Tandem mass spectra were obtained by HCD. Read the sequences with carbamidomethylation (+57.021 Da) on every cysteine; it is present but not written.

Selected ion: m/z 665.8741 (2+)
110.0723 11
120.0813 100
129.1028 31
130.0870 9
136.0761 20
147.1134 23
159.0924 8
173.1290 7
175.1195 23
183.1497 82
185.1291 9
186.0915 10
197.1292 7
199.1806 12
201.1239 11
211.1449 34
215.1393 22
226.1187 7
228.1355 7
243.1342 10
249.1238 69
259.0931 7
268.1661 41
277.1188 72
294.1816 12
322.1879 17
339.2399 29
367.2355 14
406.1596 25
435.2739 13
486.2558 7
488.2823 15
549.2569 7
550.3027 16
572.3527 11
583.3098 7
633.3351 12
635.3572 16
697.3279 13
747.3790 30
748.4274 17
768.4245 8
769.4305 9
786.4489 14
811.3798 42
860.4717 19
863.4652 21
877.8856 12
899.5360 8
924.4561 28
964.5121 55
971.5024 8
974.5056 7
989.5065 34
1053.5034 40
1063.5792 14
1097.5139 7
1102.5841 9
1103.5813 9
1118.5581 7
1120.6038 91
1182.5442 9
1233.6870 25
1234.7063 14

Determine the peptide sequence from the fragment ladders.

The neutral mass calculated from the precursor m/z 665.8741 and charge 2+ is 1329.734 Da.

Stepping through the y ions from the C-terminus, beginning from water plus a proton (19.018):
y1 147.1134: +128.0956 = K
y? 488.2823: +341.1689 = an unresolved gap
y? 635.3572: +147.0749 = F
y? 863.4652: +228.1080 = a gap that may be D + L/I, or E + V, or M + P (this step gives no order)
y? 964.5121: +101.0469 = T
y? 1063.5792: +99.0671 = V
y? 1120.6038: +57.0246 = G
y? 1233.6870: +113.0832 = L/I
From the last y ion to the whole peptide (MH+): 97.05 = P

b series read N-terminus first; origin at a proton (1.007):
b2 211.1449: +210.1376 = a gap that may be L/I + P (this step gives no order)
b3 268.1661: +57.0212 = G
b4 367.2355: +99.0694 = V
b6 583.3098: +216.0743 = a gap that may be D + T, or E + S (this step gives no order)

Joining the ladders at b 583.3098 and y 863.4652: 115.03 = D
Joining the ladders at b 583.3098 and y 635.3572: 113.08 = L/I

These steps get as far as PLGVTDLF[341.1689 Da]K, leaving the gaps open. Mass does not tell L from I, so L stands for either.

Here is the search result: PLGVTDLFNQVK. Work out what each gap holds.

341.1689 = NQV (calculated 341.170)
Peptide mass: 1329.729 Da (calculated).

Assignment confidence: almost certain
Peak assignments: 120.0813 F immonium | 129.1028 y1-H2O | 130.0870 y1-NH3 | 147.1134 y1 | 173.1290 internal VT-CO | 183.1497 a2 | 201.1239 internal VT | 211.1449 b2 | 228.1355 internal QV | 268.1661 b3 | 339.2399 a4 | 367.2355 b4 | 488.2823 y4 | 583.3098 b6 | 635.3572 y5 | 863.4652 y7 | 964.5121 y8 | 1063.5792 y9 | 1102.5841 y10-H2O | 1103.5813 y10-NH3 | 1120.6038 y10 | 1233.6870 y11